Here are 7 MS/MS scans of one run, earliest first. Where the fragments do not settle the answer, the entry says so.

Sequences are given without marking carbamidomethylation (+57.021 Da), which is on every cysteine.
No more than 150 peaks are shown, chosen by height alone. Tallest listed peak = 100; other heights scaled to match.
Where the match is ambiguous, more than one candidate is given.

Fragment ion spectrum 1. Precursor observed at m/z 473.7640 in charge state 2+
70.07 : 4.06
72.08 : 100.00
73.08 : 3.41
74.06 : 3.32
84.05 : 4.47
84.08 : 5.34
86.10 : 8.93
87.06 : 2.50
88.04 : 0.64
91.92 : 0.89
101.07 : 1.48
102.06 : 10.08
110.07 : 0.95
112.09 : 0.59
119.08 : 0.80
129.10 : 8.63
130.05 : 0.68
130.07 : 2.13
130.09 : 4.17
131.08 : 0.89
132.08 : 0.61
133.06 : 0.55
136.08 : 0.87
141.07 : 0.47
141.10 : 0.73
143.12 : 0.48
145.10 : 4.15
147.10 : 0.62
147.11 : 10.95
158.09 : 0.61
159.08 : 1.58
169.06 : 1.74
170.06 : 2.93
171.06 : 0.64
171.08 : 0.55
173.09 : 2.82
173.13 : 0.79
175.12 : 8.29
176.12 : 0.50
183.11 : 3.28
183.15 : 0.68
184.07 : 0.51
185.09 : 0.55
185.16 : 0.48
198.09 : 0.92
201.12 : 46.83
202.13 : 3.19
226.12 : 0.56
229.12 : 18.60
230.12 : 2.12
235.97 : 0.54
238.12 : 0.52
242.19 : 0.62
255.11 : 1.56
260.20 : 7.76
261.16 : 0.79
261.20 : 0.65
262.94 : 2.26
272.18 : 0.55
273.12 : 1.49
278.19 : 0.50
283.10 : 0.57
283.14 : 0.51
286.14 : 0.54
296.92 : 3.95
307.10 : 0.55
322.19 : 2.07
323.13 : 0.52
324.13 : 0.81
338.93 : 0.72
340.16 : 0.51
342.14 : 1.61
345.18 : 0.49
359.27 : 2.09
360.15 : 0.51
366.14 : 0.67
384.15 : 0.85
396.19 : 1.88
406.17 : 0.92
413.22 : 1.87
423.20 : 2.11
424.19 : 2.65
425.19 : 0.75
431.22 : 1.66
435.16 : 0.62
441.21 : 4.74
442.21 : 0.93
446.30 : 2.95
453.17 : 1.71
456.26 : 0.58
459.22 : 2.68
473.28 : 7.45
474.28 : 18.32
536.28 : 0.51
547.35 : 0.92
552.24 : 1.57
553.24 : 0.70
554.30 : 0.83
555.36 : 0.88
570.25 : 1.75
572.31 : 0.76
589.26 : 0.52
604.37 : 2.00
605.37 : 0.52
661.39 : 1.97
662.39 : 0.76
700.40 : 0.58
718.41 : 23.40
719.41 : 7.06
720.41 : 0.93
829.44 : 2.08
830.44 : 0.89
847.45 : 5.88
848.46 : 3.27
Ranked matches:
- VEGGGTSVIK	99%
Calculated mass: 945.5131 Da; Intensity explained: 71%; Protein's organism: Mus musculus
Assigned peaks: V immonium 72.08 | V immonium iso1 73.08 | T immonium 74.06 | E-H2O immonium 84.05 | K-NH3 immonium 84.08 | L/I immonium 86.10 | E immonium 102.06 | y1-H2O 129.10 | y1-NH3 130.09 | internal GT-CO 131.08 | internal GT-H2O 141.07 | y1 147.11 | internal GT 159.08 | a2 201.12 | a2 iso1 202.13 | b2 229.12 | y2-H2O 242.19 | y2 260.20 | y2 iso1 261.20 | internal GGGT 273.12 | b3 286.14 | y7-H2O²⁺ 322.19 | internal GTSV 345.18 | y3 359.27 | y4 446.30 | y5 547.35 | b7-H2O 570.25 | y6 604.37 | y6 iso1 605.37 | y7 661.39 | y7 iso1 662.39 | y8-H2O 700.40 | y8 718.41 | y8 iso1 719.41 | y8 iso2 720.41 | y9-H2O 829.44 | y9-H2O iso1 830.44 | y9 847.45 | y9 iso1 848.46

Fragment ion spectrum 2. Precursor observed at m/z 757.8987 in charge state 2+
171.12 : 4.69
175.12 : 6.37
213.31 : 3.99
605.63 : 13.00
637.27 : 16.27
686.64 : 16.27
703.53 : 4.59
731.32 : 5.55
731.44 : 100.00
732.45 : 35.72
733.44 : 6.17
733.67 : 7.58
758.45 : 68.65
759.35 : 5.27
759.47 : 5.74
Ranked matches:
- NREGETPLLTASAR	60%
Assigned peaks: y1 175.12 | y7 731.44 | y7 iso1 732.45

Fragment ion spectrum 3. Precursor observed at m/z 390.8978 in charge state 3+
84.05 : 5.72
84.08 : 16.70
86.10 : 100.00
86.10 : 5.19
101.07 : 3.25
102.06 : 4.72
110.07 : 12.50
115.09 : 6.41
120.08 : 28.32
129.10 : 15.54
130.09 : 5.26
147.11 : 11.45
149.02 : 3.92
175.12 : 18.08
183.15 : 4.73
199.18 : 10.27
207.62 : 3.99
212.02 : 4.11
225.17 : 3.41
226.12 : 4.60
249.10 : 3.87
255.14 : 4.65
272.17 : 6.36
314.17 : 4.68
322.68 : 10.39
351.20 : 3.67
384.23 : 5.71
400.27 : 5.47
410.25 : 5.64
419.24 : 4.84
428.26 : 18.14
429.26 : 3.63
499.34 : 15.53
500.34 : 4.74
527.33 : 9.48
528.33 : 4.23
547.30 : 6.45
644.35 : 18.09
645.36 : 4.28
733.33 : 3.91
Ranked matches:
- RLGTVPQFPR	99%
Calculated mass: 1169.6669 Da; Intensity explained: 70%; Protein's organism: Mus musculus
Assigned peaks: Q-NH3 immonium 84.05 | L/I immonium 86.10 | Q immonium 101.07 | F immonium 120.08 | y1 175.12 | internal PQ 226.12 | y2-NH3 255.14 | y2 272.17 | y5-NH3²⁺ 314.17 | y5²⁺ 322.68 | a4 400.27 | b4-H2O 410.25 | y3 419.24 | b4 428.26 | b4 iso1 429.26 | a5 499.34 | a5 iso1 500.34 | b5 527.33 | b5 iso1 528.33 | y4 547.30 | y5 644.35 | y5 iso1 645.36

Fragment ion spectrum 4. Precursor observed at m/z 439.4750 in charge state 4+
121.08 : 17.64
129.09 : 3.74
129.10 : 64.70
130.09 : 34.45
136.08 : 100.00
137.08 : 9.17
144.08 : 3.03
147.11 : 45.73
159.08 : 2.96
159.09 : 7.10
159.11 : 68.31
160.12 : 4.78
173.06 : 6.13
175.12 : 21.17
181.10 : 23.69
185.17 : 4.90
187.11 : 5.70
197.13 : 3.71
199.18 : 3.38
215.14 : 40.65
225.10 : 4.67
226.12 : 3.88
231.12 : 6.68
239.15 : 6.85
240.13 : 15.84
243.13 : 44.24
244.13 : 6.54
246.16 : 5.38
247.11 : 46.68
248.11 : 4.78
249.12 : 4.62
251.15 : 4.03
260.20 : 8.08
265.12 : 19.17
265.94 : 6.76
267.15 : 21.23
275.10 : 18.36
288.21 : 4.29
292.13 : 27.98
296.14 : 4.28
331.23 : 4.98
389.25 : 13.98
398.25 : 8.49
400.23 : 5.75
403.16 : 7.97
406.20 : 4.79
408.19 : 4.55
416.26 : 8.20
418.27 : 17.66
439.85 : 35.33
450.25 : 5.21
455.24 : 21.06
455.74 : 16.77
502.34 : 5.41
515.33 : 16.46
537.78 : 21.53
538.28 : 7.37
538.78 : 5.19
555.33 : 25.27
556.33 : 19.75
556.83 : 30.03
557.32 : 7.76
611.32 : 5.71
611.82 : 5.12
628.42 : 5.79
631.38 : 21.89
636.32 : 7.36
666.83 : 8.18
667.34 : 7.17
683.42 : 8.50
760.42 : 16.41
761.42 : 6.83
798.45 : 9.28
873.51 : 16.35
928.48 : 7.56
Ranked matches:
- IEYQFFEDKHSAIK	99%
Calculated mass: 1753.8675 Da; Intensity explained: 45%; Protein's organism: Mus musculus
Assigned peaks: y1-H2O 129.10 | y1-NH3 130.09 | Y immonium 136.08 | Y immonium iso1 137.08 | y1 147.11 | a2 215.14 | b2 243.13 | y2 260.20 | internal HSA 296.14 | y3 331.23 | b3 406.20 | y4 418.27 | y8-H2O²⁺ 455.24 | y8-H2O²⁺ iso1 455.74 | y9²⁺ 537.78 | y9²⁺ iso1 538.28 | y5 555.33 | y10²⁺ 611.32 | y10²⁺ iso1 611.82 | y11-NH3²⁺ 666.83 | y11-NH3²⁺ iso1 667.34 | y6 683.42 | y7 798.45
Probable co-eluting peptide: LRQPPVIVLQR, 3+, precursor 440.28. Ions: y1 175.12 | b3 398.25 | y3 416.26 | y4 515.33 | y5 628.42

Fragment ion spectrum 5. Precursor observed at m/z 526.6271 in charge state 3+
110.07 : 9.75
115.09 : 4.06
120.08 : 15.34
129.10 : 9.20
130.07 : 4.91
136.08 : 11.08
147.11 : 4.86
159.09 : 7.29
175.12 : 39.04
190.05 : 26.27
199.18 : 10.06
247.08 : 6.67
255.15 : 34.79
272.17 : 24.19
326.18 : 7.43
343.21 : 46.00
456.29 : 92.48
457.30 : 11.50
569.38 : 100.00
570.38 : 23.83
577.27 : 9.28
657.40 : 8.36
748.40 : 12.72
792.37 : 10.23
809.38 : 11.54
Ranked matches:
- QDHTIVDTVLLAPR	90%
Calculated mass: 1576.8573 Da; Intensity explained: 76%; Protein's organism: Mus musculus
Assigned peaks: H immonium 110.07 | y1 175.12 | y2-NH3 255.15 | y2 272.17 | y3-NH3 326.18 | y3 343.21 | y4 456.29 | y4 iso1 457.30 | y5 569.38 | y5 iso1 570.38 | b5-H2O 577.27 | b7 809.38

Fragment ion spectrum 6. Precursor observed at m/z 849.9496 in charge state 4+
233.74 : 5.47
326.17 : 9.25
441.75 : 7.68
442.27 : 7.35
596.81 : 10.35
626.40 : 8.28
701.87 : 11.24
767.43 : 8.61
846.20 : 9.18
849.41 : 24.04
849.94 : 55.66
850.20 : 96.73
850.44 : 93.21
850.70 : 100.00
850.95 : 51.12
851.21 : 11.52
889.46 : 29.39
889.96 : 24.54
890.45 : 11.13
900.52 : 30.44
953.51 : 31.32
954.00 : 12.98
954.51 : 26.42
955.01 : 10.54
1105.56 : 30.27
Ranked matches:
- RTEVLTSLYEEAVKEDNTIHWTRPQKPR	60%
Assigned peaks: b8-H2O²⁺ 441.75 | b10²⁺ 596.81 | y12²⁺ 767.43 | y14²⁺ 889.46 | y14²⁺ iso1 889.96 | y14²⁺ iso2 890.45 | b8 900.52 | y15²⁺ 953.51 | y15²⁺ iso1 954.00 | y15²⁺ iso2 954.51 | y15²⁺ iso3 955.01

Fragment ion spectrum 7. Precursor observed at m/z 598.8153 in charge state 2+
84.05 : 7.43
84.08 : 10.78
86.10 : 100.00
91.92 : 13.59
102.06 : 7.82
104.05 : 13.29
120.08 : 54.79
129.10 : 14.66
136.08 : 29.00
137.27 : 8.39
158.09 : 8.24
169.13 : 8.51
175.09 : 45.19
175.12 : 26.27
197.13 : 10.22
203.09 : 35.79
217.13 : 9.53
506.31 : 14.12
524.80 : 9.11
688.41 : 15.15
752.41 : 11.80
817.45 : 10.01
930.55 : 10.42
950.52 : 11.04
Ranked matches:
- MALEM(ox)VFLAR	90%
Calculated mass: 1195.6093 Da; Intensity explained: 74%; Protein's organism: Mus musculus
Assigned peaks: E-H2O immonium 84.05 | L/I immonium 86.10 | E immonium 102.06 | M immonium 104.05 | F immonium 120.08 | y1-NH3 158.09 | a2 175.09 | y1 175.12 | b2 203.09 | y4 506.31 | y6-CH4SO 688.41 | y6 752.41 | y7-CH4SO 817.45 | y8-CH4SO 930.55

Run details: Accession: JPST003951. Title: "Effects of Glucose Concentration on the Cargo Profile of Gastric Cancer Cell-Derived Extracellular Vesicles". The sample derives from Mus musculus. Conditions of this sample: strain: GAN-KP gastric cancer cells; material: extracellular vesicles from conditioned medium. Protein digestion was performed with trypsin. For these measurements the instrument was Q Exactive.